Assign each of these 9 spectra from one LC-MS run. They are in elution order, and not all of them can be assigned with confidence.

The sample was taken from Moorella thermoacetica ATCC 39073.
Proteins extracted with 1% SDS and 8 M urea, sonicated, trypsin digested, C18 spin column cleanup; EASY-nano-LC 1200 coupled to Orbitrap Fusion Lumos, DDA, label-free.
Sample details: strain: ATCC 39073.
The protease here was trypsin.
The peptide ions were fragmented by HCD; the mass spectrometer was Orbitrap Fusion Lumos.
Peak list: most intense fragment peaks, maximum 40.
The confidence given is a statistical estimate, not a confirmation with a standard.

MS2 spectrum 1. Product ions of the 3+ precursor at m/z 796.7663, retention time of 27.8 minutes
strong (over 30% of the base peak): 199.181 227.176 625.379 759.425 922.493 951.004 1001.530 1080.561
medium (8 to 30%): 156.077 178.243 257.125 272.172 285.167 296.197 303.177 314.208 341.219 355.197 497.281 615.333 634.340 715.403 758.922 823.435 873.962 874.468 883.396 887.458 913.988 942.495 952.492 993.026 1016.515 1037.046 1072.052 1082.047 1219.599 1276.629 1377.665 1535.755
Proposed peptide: LLSATGPTESHVLRPSDQRPPK picked at isotope +2
How sure: secure
Elemental formula: C103H172N32O33
Explained intensity: 71%
Bonds covered: 11 of 21
Neutral mass: 2387.277 Da (M+2 peak)
Fragment matches:
199.181: a2
227.176: b2
285.167: int(QR)
296.197: b3-H2O
314.208: b3
341.219: y3
625.379: y5
715.403: y12++
758.922: y13++
759.425: y13++ isotope
823.435: y14++
873.962: y15++
874.468: y15++ isotope
913.988: y16-NH3++
922.493: y16++
942.495: y17-NH3++
951.004: y17++
1001.530: y18++
1037.046: y19++
1080.561: y20++

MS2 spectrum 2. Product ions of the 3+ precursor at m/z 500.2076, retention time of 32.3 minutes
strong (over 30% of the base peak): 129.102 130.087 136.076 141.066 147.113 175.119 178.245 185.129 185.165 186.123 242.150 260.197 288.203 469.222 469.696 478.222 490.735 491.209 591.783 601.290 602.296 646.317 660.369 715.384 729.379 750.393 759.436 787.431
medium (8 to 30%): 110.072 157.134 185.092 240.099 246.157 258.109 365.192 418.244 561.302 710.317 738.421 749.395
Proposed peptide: ADYDWHTTAM(+15.99)DR picked at isotope +1
How sure: uncertain
Neutral mass: 1497.601 Da (M+1 peak)
Fragment matches:
110.072: Imm-H
136.076: Imm-Y
175.119: y1
646.317: y6-CH4SO
710.317: y6

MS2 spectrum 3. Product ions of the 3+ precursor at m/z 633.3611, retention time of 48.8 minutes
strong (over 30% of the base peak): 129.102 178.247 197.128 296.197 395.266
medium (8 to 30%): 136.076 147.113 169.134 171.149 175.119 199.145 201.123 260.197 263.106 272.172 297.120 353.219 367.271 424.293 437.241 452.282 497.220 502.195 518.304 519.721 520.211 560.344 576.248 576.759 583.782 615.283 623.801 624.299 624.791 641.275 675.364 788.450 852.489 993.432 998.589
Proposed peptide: QGQMNVLKPLIDKGDIK picked at isotope +1
How sure: probable
Elemental formula: C83H145N23O25S
Explained intensity: 22%
Bonds covered: 6 of 16
From protein: D-xylose-binding periplasmic protein (Moth_2022, Q2RGX1)
Neutral mass: 1897.061 Da (M+1 peak)
Fragment matches:
129.102: y1-H2O
147.113: y1
260.197: y2
297.120: b3-NH3
560.344: y5
641.275: b6-NH3
675.364: y6
788.450: y7
998.589: y9

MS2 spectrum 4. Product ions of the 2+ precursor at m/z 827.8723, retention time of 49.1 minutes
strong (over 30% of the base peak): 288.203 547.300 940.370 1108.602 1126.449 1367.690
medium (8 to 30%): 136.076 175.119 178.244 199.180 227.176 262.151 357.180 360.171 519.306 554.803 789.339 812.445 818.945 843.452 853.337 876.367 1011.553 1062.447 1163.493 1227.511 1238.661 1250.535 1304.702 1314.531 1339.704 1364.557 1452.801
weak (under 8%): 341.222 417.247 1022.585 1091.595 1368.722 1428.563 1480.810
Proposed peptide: LLNSTWSAEEM(+15.99)DSR
How sure: secure
Elemental formula: C68H107N19O27S
Explained intensity: 36%
Bonds covered: 7 of 13
From protein: Pyruvate:ferredoxin oxidoreductase (Moth_0064, Q2RMD6)
Neutral mass: 1653.730 Da
Fragment matches:
175.119: y1
199.180: a2
227.176: b2
262.151: y2
341.222: b3
789.339: y7-CH4SO
853.337: y7
876.367: y8-CH4SO
940.370: y8
1062.447: y9-CH4SO
1126.449: y9
1163.493: y10-CH4SO
1250.535: y11-CH4SO
1314.531: y11
1428.563: y12

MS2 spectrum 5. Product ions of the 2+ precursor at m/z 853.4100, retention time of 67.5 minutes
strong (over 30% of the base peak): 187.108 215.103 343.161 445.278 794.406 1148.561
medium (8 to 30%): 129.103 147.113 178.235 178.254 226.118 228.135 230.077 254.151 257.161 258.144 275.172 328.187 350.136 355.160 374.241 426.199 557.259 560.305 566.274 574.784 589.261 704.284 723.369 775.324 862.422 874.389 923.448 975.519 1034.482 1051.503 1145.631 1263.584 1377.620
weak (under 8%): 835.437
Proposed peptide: DVINDPQEAYDAVQK picked at isotope +1
How sure: secure
Elemental formula: C73H113N19O28
Explained intensity: 85%
Bonds covered: 13 of 14
From protein: Substrate-binding region of ABC-type glycine betaine transport system (Moth_1685, Q2RHV2)
Neutral mass: 1704.805 Da (M+1 peak)
Fragment matches:
129.103: y1-H2O
147.113: y1
187.108: a2
215.103: b2
226.118: int(PQ)
228.135: int(IN)
230.077: int(ND)
257.161: y2-H2O
258.144: y2-NH3
275.172: y2
328.187: b3
343.161: int(IND)
350.136: int(AYD)
355.160: int(PQE)
374.241: y3
426.199: int(PQEA)
445.278: y4
557.259: b5
560.305: y5
566.274: y10-NH3++
574.784: y10++
589.261: int(PQEAY)
723.369: y6
794.406: y7
923.448: y8
1034.482: y9-NH3
1051.503: y9
1148.561: y10
1263.584: y11
1377.620: y12

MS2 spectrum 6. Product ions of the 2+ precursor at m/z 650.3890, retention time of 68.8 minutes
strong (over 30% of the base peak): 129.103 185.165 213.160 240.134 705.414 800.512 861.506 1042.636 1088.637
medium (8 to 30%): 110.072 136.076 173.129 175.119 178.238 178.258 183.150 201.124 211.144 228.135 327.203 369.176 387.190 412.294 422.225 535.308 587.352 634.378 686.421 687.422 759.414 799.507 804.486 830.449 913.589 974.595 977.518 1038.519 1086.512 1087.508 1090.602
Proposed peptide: EKEIIVLLEGR picked at isotope +1
How sure: probable
Elemental formula: C58H103N15O18
Explained intensity: 20%
Bonds covered: 5 of 10
From protein: BREX-3 system P-loop-containing protein BrxF (Moth_0637, Q2RKS4)
Neutral mass: 1298.763 Da (M+1 peak)
Fragment matches:
175.119: y1
240.134: b2-H2O
369.176: b3-H2O
387.190: b3
587.352: y5
686.421: y6
687.422: y6 isotope
799.507: y7
800.512: y7 isotope

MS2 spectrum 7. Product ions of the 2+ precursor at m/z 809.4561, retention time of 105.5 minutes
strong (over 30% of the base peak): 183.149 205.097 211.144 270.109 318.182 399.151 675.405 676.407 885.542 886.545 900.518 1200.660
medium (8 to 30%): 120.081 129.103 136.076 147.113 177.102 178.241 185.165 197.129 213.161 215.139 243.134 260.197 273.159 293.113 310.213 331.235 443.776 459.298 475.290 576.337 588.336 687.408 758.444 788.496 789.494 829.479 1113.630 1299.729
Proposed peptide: GFLVSGGVAAAVEQALK picked at isotope +1
How sure: secure
Elemental formula: C73H121N19O22
Explained intensity: 38%
Bonds covered: 13 of 16
Neutral mass: 1616.898 Da (M+1 peak)
Fragment matches:
120.081: Imm-F
129.103: y1-H2O
147.113: y1
177.102: a2
205.097: b2
260.197: y2
318.182: b3
331.235: y3
459.298: y4
588.336: y5
687.408: y6
758.444: y7
829.479: y8
900.518: y9
1113.630: y12
1200.660: y13
1299.729: y14

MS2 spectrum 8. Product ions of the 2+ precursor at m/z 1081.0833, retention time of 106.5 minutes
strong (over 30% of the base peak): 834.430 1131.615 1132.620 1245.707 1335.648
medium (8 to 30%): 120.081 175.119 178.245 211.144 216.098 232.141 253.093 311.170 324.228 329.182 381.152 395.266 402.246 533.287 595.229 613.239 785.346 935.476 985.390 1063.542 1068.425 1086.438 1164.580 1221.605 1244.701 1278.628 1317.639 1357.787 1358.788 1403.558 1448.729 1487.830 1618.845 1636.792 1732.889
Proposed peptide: NTLVNMEILPYEQAAALLR picked at isotope +2
How sure: uncertain
Runners-up: NTLVN(+0.98)MEILPYEQAAALLR picked at isotope +1, outside chance
Neutral mass: 2160.152 Da (M+2 peak)
Fragment matches, assuming the first:
175.119: y1
216.098: b2
311.170: b3-H2O
329.182: b3
785.346: b7-NH3
1131.615: y10
1132.620: y10 isotope
1244.701: y11
1245.707: y11 isotope
1357.787: y12
1358.788: y12 isotope

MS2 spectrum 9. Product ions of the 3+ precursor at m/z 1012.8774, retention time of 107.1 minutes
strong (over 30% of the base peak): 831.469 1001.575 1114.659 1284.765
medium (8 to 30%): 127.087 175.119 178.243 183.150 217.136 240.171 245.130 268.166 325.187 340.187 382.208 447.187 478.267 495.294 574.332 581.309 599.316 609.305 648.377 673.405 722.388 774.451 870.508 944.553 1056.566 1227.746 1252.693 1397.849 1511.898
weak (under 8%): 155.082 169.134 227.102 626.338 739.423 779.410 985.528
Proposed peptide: ELAGAGVDLIELGVPFSDPVADGPVIQAASK picked at isotope +1
How sure: uncertain
Neutral mass: 3035.610 Da (M+1 peak)
Fragment matches:
870.508: y9
985.528: y10
1056.566: y11
1252.693: y13